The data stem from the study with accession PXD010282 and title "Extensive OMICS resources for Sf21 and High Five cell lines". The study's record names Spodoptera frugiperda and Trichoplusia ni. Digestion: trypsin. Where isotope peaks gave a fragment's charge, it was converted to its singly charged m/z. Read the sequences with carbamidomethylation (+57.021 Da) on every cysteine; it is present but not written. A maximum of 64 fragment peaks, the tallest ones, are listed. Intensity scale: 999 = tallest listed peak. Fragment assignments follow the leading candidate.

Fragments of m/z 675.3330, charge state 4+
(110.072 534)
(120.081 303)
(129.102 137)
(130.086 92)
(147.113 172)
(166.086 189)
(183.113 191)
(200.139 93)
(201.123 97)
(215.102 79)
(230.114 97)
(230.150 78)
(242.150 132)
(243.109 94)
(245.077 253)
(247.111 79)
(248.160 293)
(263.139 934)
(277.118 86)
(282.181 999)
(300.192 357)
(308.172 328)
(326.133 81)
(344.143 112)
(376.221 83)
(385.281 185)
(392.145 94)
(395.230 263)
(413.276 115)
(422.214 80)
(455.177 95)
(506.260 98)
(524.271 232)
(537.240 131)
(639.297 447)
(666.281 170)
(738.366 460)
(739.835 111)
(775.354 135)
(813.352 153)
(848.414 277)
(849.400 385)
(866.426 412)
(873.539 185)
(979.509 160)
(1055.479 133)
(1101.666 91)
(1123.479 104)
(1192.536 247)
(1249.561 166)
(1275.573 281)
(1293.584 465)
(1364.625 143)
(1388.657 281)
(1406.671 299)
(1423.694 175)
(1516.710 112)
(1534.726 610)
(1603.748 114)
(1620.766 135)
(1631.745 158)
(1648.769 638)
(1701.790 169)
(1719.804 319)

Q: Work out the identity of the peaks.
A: 147.113: y1 +K; 248.160: y2 +T; 395.230: y3 +F; 524.271: y4 +E; 639.297: y5 +D; 738.366: y6 +V; 866.426: y7 +Q; 979.509: y8 +L; 308.172: b3 +VAH; 422.214: b4 +N; 537.240: b5 +D; 666.281: b6 +E; 813.352: b7 +F; 1055.479: b9 +LE; 1192.536: b10 +H; 1293.584: b11 +T; 1406.671: b12 +L; 1534.726: b13 +Q; 1648.769: b14 +N; 1719.804: b15 +A; 129.102: y1-H2O; 130.086: y1-NH3; 230.150: y2-H2O; 506.260: y4-H2O; 848.414: y7-H2O; 849.400: y7-NH3; 1275.573: b11-H2O; 1388.657: b12-H2O; 1516.710: b13-H2O; 1631.745: b14-NH3; 1701.790: b15-H2O; 1620.766: a14; 215.102: internal-VD; 242.150: internal-LQ; 243.109: internal-QN; 245.077: internal-DE; 277.118: internal-EF; 326.133: internal-VDE-H2O; 344.143: internal-VDE; 392.145: internal-DEF; 110.072: immonium H; 120.081: immonium F

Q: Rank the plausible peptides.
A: VAHNDEFLEHTLQNALQVDEFTK
Conf.: 99%

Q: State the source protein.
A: Glutathione synthetase (LOC118277326, A0A9R0DSG3, Spodoptera frugiperda), residues 82 to 104; number of other genes with the same peptide: 1.